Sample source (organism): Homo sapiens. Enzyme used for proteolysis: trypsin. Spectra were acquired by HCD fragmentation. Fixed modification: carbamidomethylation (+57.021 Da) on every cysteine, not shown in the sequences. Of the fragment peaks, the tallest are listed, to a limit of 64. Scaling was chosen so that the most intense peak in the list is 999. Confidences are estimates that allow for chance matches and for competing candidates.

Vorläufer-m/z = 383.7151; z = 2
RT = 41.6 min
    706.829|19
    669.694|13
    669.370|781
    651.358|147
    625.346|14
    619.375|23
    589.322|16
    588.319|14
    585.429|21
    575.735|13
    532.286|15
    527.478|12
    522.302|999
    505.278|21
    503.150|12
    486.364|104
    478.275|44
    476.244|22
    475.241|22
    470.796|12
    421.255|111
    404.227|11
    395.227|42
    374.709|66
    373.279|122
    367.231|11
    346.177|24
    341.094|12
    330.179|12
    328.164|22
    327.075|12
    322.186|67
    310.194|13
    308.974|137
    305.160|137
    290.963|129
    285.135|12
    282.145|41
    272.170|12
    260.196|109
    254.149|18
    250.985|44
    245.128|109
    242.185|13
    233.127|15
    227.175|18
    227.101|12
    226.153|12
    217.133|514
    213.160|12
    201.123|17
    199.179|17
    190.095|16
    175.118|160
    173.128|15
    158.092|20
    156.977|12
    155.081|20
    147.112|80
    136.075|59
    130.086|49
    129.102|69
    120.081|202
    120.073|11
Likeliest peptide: PFTVFR
Confidence in the match: 98%
Modifications: none
Chemical formula: C38H55N9O8
Monoisotopic mass: 765.4174 Da
Mass error: -2.2 ppm
Matched intensity: 69%
Bonds covered: 5 of 5
Protein: Pre-mRNA-splicing factor RBM22 (RBM22, Q9NW64)
Taxon: Homo sapiens
Residues the ladder does not order: none
Fragment annotation:
- y1+ +R, 175.118
- y2+ +F, 322.186
- y3+ +V, 421.255
- y4+ +T, 522.302
- y5+ +F, 669.370
- b2+ +PF, 245.128
- b3+ +T, 346.177
- y1-NH3+, 158.092
- y2-NH3+, 305.160
- y3-NH3+, 404.227
- y4-NH3+, 505.278
- y5-H2O+, 651.358
- b3-H2O+, 328.164
- a2+, 217.133
- parent-H2O++, 374.709
- int(TV-CO), 173.128
- int(TV), 201.123
- F immonium, 120.081